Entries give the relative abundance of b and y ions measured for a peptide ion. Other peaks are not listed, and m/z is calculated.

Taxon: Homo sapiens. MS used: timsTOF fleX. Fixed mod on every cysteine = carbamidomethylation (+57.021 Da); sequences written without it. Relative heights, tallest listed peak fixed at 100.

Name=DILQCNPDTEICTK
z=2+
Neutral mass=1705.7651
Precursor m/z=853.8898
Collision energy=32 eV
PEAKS
#1 342.202[77] (b3)
#2 408.191[80] (y3)
#3 470.261[71] (b4)
#4 521.275[29] (y4)
#5 630.292[64] (b5)
#6 650.318[44] (y5)
#7 744.334[100] (b6)
#8 751.365[82] (y6)
#9 866.392[49] (y7)
#10 963.445[67] (y8)
#11 1077.488[56] (y9)
#12 1237.519[21] (y10)

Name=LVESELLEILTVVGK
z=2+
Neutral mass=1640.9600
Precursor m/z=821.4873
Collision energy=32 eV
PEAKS
#1 213.160[25] (b2)
#2 303.203[42] (y3)
#3 342.202[50] (b3)
#4 402.271[14] (y4)
#5 503.319[28] (y5)
#6 558.277[47] (b5)
#7 616.403[27] (y6)
#8 671.361[100] (b6)
#9 729.487[40] (y7)
#10 784.445[31] (b7)
#11 858.529[55] (y8)
#12 913.488[17] (b8)
#13 971.614[25] (y9)
#14 1026.572[24] (b9)
#15 1084.698[14] (y10)
#16 1139.656[20] (b10)
#17 1213.740[22] (y11)
#18 1240.703[30] (b11)
#19 1300.772[28] (y12)
#20 1429.815[7] (y13)
#21 1438.840[21] (b13)

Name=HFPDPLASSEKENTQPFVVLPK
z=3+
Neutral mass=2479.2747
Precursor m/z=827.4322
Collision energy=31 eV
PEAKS
#1 285.135[68] (b2)
#2 456.318[71] (y4)
#3 669.820[71] (b12^2)
#4 799.508[53] (y7)
#5 927.566[68] (y8)
#6 1012.989[48] (b18^2)
#7 1098.581[100] (y20^2)

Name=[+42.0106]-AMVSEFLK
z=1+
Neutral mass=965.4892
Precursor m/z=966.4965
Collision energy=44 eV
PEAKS
#1 344.164[41] (b3)
#2 560.238[100] (b5)
#3 623.340[37] (y5)
#4 707.307[53] (b6)
#5 853.449[34] (y7)

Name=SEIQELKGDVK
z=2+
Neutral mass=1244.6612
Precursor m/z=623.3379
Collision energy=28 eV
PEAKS
#1 418.230[80] (y4)
#2 458.225[100] (b4)
#3 546.325[94] (y5)
#4 587.267[30] (b5)
#5 659.409[25] (y6)
#6 700.351[98] (b6)
#7 788.451[60] (y7)
#8 828.446[69] (b7)
#9 916.510[79] (y8)
#10 1000.495[67] (b9)
#11 1029.594[52] (y9)

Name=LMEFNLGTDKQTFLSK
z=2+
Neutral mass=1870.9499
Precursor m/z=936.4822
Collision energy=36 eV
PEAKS
#1 245.132[51] (b2)
#2 635.286[94] (b5)
#3 748.370[29] (b6)
#4 1124.595[100] (y10)
#5 1351.722[71] (y12)

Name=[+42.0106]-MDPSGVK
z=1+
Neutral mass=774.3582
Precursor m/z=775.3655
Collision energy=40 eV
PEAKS
#1 289.085[71] (b2)
#2 303.203[25] (y3)
#3 386.138[26] (b3)
#4 473.170[6] (b4)
#5 487.287[100] (y5)
#6 530.192[61] (b5)
#7 602.314[55] (y6)
#8 629.260[28] (b6)

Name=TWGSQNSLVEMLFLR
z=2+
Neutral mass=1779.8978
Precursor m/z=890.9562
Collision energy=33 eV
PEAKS
#1 288.134[81] (b2)
#2 548.355[69] (y4)
#3 674.289[74] (b6)
#4 679.396[77] (y5)
#5 874.405[100] (b8)
#6 1221.666[85] (y10)
#7 1349.725[42] (y11)

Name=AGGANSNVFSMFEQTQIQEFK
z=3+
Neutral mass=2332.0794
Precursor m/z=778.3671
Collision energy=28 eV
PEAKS
#1 294.181[27] (y2)
#2 371.167[19] (b5)
#3 396.716[22] (y6^2)
#4 423.224[36] (y3)
#5 447.240[32] (y7^2)
#6 458.199[30] (b6)
#7 511.269[33] (y8^2)
#8 551.282[66] (y4)
#9 572.242[13] (b7)
#10 575.791[34] (y9^2)
#11 649.325[26] (y10^2)
#12 664.366[100] (y5)
#13 671.311[63] (b8)
#14 714.845[27] (y11^2)
#15 758.361[31] (y12^2)
#16 792.425[43] (y6)
#17 818.379[44] (b9)
#18 831.895[16] (y13^2)
#19 881.429[21] (y14^2)
#20 893.473[76] (y7)
#21 905.411[81] (b10)
#22 938.451[18] (y15^2)
#23 1021.531[38] (y8)
#24 1036.452[65] (b11)
#25 1038.988[18] (y17^2)
#26 1150.574[18] (y9)
#27 1183.520[44] (b12)
#28 1297.642[7] (y10)
#29 1312.563[12] (b13)
#30 1440.621[10] (b14)